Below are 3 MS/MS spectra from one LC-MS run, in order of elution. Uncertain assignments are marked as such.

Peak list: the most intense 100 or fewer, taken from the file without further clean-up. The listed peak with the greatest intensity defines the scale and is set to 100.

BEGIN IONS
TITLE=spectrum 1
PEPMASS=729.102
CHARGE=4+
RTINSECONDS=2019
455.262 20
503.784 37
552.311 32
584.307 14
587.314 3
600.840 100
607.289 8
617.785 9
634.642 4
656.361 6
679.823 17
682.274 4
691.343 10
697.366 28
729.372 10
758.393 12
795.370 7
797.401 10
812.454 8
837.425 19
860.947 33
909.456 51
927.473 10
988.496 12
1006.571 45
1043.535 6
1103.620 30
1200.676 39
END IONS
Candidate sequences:
1. SKGS[+79.9663]LEITESQSADAEPPPPPKPDLSR 50%
2. S[+79.9663]KGSLEITESQSADAEPPPPPKPDLSR 40%
Protein: Palmitoyltransferase ZDHHC5 (ZDHHC5, Q9C0B5) | Location: 296-322
Assignments (best match): y8^2 (455.262), y9^2 (503.784), y10^2 (552.311), b6-98 (584.307), y5 (587.314), y11^2 (600.840), y12-18^2 (656.361), b6 (682.274), y14^2 (758.393), b7 (795.370), y7 (812.454), y16^2 (837.425), b9-98 (927.473), y9 (1006.571), y10 (1103.620), y11 (1200.676)

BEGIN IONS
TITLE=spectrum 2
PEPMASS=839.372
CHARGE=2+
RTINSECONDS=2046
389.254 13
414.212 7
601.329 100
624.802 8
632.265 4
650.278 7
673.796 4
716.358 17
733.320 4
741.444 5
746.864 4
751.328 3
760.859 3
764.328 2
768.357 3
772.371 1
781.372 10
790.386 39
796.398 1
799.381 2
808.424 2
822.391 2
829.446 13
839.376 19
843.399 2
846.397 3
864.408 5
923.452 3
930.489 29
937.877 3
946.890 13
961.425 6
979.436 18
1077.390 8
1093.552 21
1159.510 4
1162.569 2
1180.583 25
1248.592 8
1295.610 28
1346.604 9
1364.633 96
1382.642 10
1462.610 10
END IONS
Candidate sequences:
1. SKS[+79.9663]DSYTLDPDTLR 85%
2. S[+79.9663]KSDSYTLDPDTLR 15%
Calculated monoisotopic mass: 1676.7295 Da | Explained intensity: 78% | Protein: E3 ubiquitin-protein ligase MYCBP2 (MYCBP2, O75592) | Location: 2869-2882
Assignments (best match): y3 (389.254), y5 (601.329), b6-98 (650.278), y6 (716.358), y13-98^2 (746.864), b7-98 (751.328), parent-98^2 (790.386), y7 (829.446), parent^2 (839.376), b8-98 (864.408), y8 (930.489), b9-98 (979.436), y9 (1093.552), y10-18 (1162.569), y10 (1180.583), y11 (1295.610), y12-98 (1364.633), y12 (1462.610)

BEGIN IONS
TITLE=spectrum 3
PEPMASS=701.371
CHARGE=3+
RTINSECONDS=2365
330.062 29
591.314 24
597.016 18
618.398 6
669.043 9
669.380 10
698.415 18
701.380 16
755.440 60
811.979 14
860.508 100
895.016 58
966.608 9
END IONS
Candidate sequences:
1. SQS[+79.9663]PINC[+57.0215]IRPSVLGPLKR 90%
Calculated monoisotopic mass: 2101.0867 Da | Explained intensity: 72% | Protein: PPP2R1A-PPP2R2A-interacting phosphatase regulator 1 (PABIR1, Q96E09) | Location: 187-204
Assignments: y11^2 (618.398), y12^2 (698.415), y13^2 (755.440), y14^2 (811.979), y15^2 (860.508), y16-98^2 (895.016), y9 (966.608)

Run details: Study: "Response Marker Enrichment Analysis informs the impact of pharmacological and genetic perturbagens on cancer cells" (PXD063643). The sample comes from Homo sapiens. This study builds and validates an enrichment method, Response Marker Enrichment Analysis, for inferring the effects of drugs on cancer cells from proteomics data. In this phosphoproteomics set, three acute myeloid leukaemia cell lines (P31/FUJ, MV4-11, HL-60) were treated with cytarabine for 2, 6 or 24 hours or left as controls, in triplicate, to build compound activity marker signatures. The sample: strain: P31/FUJ; material: acute myeloid leukaemia cell line cells; health: acute myeloid leukaemia; treatment: cytarabine; dose: 2 µM; time: 24 h; extract: phosphopeptide enrichment (TiO2). The proteins underwent trypsin digestion. Measurements were performed with Q Exactive as the instrument.